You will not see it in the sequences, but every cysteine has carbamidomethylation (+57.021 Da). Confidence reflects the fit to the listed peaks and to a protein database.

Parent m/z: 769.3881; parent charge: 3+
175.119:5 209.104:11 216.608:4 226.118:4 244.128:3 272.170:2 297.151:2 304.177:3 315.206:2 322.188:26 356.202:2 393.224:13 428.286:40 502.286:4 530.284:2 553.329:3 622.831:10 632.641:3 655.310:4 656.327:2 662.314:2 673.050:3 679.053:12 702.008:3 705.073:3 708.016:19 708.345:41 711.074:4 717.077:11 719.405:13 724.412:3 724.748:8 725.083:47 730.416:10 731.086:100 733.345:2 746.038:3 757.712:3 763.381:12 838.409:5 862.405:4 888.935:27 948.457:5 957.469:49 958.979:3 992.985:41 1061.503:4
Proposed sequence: ALHAHTQTSDRIELACGGGVGR - 0.90
Modified residues: only the fixed ones; Molecular formula: C94H156N34O32S; Matched intensity: 46%; Backbone bonds with an ion: 9 of 21; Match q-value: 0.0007; Protein match: Swiss Army Knife protein DSP-PTPase phosphatase domain-containing protein (FRAAL1620, Q0RQA1); Species: Frankia alni
Fragment annotation:
175.119 5 y1
209.104 11 ?
216.608 4 ?
226.118 4 ?
244.128 3 ?
272.170 2 ?
297.151 2 ?
304.177 3 b3-18
315.206 2 ?
322.188 26 b3
356.202 2 ?
393.224 13 b4
428.286 40 ?
502.286 4 a5
530.284 2 b5
553.329 3 ?
622.831 10 y12^2
632.641 3 ?
655.310 4 ?
656.327 2 ?
662.314 2 y7
673.050 3 ?
679.053 12 ?
702.008 3 ?
705.073 3 ?
708.016 19 y20^3
708.345 41 y20^3 M+1
711.074 4 ?
717.077 11 ?
719.405 13 ?
724.412 3 ?
724.748 8 ?
725.083 47 ?
730.416 10 ?
731.086 100 ?
733.345 2 y8
746.038 3 ?
757.712 3 ?
763.381 12 p-18^3
838.409 5 y16^2
862.405 4 ?
888.935 27 y17^2
948.457 5 y18-18^2
957.469 49 y18^2
958.979 3 ?
992.985 41 y19^2
1061.503 4 y20^2

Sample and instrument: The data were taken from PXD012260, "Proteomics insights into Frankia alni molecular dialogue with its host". The sample material stems from Frankia alni ACN14a. Sample conditions: strain: ACN14a. Proteins were cut into peptides with trypsin. The mass spectrometer used for acquisition was Q Exactive.